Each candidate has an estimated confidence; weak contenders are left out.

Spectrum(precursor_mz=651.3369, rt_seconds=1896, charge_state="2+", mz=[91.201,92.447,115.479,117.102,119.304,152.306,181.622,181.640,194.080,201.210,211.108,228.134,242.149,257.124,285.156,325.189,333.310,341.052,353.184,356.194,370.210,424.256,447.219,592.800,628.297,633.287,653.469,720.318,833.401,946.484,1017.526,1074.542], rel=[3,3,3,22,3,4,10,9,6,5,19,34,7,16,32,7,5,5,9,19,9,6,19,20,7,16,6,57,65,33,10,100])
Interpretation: VQGAILSGEGNEK
How sure: 99%
Modifications: none
Molecular formula: C54H92N16O21
Theoretical neutral mass: 1300.6623 Da
Precursor error: -2.3 ppm
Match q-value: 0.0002
Observed mass: 1300.659 Da
Peptide ends: one end was not made by the enzyme
Residues whose order the peaks leave open: V1-Q2, G8-E9, G10-K13
Annotated peaks:
ion	m/z
y4	447.22
y6	633.29
y7	720.32
y8	833.40
y9	946.48
y10	1017.53
y11	1074.54
b2	228.13
b3	285.16
b4	356.19
y12-H2O^2	592.80
b2-NH3	211.11
internal-GAI	242.15
internal-QGA	257.12
internal-QGAI	370.21

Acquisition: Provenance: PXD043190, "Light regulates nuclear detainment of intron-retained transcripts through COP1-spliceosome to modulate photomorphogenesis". Sample origin: Arabidopsis thaliana. Recorded for this sample: genotype: DCS2 overexpression (YFP tag); treatment: immunoprecipitation bait DCS2 (YFP tag). The protein sample was treated with trypsin for digestion. The peptide ions were fragmented by HCD; the mass spectrometer was Orbitrap Fusion.